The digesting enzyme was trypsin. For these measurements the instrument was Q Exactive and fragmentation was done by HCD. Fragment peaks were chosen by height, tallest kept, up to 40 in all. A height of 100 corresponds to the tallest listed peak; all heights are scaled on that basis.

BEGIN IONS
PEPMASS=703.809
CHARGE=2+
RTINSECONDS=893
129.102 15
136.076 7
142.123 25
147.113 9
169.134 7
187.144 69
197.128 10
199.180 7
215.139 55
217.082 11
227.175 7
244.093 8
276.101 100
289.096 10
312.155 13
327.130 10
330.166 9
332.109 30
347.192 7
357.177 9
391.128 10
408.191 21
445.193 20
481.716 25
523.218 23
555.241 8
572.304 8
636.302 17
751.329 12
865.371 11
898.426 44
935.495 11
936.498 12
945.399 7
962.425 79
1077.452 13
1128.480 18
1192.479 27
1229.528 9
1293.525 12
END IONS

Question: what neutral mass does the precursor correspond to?
1405.603 Da, found by subtracting 1.00728 from the m/z and multiplying the difference by 2.

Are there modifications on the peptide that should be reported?
Yes, record oxidation on M11.

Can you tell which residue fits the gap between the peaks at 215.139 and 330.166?
For a gap of 115.027, the match is aspartate (D), with residue mass 115.027.

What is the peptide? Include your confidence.
ITDDPNDLDNM[Oxidation]K
Estimated probability: 0.99
Lower-ranked matches: none

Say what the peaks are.
* 129.102 = y1-H2O
* 147.113 = y1
* 187.144 = a2
* 197.128 = b2-H2O
* 215.139 = b2
* 217.082 = internal TD
* 312.155 = b3-H2O
* 327.130 = internal DPN
* 330.166 = b3
* 332.109 = internal TDD
* 408.191 = y3
* 445.193 = b4
* 481.716 = y8 2+
* 523.218 = y4
* 555.241 = internal PNDLD
* 572.304 = y5-CH4SO
* 636.302 = y5
* 751.329 = y6
* 865.371 = y7
* 898.426 = y8-CH4SO
* 945.399 = y8-NH3
* 962.425 = y8
* 1077.452 = y9
* 1128.480 = y10-CH4SO
* 1192.479 = y10
* 1229.528 = y11-CH4SO
* 1293.525 = y11

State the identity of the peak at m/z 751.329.
The ion observed at m/z 751.329 is y6. It represents the last 6 residues (DLDNMK), charge 1+.